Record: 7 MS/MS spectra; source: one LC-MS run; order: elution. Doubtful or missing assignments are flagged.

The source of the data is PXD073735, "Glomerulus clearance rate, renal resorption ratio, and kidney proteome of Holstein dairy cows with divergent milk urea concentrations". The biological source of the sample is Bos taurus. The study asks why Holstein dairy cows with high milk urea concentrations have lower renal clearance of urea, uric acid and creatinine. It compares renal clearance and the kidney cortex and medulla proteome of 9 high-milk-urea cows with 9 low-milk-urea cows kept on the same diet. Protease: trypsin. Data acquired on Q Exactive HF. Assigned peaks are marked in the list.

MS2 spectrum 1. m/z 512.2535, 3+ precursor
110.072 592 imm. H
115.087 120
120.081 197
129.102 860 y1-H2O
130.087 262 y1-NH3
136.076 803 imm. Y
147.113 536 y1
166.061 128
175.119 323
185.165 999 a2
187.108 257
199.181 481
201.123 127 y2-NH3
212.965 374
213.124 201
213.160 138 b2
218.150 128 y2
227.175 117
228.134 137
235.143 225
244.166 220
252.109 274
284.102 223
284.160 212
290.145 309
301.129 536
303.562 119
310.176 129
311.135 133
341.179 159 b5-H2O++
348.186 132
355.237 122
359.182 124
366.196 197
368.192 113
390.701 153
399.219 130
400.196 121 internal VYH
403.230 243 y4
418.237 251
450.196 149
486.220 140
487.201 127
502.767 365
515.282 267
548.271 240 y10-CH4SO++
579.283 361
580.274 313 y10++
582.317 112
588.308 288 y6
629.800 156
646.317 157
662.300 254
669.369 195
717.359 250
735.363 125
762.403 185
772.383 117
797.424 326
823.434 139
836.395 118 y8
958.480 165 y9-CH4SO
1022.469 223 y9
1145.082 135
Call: LVYHWTM[Oxidation]GQGQAK
Confidence: confident

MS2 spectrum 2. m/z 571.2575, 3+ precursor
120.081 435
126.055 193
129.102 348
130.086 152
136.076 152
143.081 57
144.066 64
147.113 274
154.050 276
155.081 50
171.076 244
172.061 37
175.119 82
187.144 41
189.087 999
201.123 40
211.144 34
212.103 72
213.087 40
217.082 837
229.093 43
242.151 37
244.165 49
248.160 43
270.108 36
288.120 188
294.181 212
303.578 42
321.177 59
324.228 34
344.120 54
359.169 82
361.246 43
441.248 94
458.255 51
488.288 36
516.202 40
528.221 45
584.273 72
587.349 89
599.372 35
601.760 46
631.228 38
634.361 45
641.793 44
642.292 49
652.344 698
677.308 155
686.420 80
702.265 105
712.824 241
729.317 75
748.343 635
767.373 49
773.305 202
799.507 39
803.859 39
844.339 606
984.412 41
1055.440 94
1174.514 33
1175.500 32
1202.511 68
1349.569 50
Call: unassigned

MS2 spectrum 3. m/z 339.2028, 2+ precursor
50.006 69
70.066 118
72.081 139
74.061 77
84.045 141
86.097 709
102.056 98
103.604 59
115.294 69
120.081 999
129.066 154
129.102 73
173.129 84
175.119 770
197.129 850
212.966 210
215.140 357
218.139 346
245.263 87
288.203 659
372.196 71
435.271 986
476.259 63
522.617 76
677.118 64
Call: unassigned

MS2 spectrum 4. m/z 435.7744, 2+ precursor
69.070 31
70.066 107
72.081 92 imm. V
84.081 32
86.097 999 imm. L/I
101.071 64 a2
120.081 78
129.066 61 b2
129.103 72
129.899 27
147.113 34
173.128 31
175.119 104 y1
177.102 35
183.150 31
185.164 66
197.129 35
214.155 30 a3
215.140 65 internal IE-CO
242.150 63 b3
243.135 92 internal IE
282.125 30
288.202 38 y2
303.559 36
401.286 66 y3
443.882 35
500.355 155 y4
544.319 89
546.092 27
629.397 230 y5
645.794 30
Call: GAIEVLIR
Confidence: fairly confident

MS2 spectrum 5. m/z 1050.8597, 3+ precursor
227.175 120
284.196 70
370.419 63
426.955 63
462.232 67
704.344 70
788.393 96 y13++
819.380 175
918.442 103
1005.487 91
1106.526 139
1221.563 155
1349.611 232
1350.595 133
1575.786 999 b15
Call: SSIVEDGVM[Oxidation]VQITAENMDALRQALREMK
Confidence: doubtful
Alternatives: SSIVEDGVMVQITAENM[Oxidation]DALRQALREMK - doubtful; SSIVEDGVMVQITAENMDALRQALREM[Oxidation]K - doubtful

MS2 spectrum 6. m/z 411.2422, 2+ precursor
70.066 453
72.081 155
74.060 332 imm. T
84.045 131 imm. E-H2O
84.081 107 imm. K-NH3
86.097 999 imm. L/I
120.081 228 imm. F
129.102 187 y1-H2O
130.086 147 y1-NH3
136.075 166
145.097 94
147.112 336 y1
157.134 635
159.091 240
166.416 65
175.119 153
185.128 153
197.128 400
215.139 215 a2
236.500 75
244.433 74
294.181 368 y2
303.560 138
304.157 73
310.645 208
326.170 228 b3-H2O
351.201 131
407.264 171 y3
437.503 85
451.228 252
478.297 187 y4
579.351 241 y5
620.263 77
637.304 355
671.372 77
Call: ELTALFK
Confidence: fairly confident

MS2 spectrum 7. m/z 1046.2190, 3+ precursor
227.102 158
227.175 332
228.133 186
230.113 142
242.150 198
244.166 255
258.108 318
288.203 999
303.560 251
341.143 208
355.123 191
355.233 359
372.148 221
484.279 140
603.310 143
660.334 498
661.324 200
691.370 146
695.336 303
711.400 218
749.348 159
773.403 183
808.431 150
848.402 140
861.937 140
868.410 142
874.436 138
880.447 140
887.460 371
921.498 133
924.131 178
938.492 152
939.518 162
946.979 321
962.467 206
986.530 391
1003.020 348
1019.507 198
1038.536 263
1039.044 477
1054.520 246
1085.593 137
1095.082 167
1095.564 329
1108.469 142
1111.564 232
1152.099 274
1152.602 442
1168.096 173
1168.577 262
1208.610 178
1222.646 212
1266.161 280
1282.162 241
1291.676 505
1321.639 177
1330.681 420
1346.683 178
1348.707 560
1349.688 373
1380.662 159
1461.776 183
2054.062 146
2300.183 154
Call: no confident match